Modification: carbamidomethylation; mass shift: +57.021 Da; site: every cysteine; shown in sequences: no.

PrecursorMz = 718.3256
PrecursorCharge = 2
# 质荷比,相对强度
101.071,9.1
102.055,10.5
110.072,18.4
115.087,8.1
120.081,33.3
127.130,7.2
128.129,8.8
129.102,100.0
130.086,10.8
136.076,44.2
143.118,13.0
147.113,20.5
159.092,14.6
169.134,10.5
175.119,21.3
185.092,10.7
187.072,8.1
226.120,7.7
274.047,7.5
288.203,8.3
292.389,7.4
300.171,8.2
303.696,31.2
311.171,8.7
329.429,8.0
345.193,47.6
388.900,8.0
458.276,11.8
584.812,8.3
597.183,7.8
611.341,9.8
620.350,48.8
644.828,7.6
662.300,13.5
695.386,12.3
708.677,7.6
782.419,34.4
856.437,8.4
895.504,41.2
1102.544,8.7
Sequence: no confident match

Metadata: Taxon: Homo sapiens. Sample conditions: material: cultured cells (cell line). Mass spectrometer: Q Exactive HF.